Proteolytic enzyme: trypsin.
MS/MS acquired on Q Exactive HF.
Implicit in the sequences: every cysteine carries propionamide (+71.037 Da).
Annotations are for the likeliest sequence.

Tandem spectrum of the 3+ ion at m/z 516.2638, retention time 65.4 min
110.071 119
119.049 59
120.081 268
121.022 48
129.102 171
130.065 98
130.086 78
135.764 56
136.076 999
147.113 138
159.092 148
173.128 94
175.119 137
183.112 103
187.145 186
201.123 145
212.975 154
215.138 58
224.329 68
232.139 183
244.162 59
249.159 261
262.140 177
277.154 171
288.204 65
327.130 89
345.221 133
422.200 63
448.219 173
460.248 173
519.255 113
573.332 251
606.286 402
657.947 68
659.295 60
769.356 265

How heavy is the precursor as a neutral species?
In daltons, 1545.770, from (m/z − 1.00728) × 3.

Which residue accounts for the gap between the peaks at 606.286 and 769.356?
The residue matching the gap of 163.070 is tyrosine (Y), residue mass 163.063.

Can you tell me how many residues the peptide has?
Peptide length = 13 residues.

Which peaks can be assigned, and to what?
147.113 y1 +K, 262.140 y2 +D, 448.219 y3 +W, 519.255 y4 +A, 606.286 y5 +S, 769.356 y6 +Y, 277.154 b2 +LY, 129.102 y1-H2O, 130.086 y1-NH3, 249.159 a2, 173.128 internal-VT-CO, 183.112 internal-VT-H2O, 201.123 internal-VT, 136.076 immonium Y, 159.092 immonium W

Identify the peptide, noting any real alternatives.
LYVTTSLYSAWDK (confidence 99%)

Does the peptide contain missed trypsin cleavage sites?
Zero.

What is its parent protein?
Methanethiol oxidase (SELENBP1, Q2KJ32), residues 399 to 411.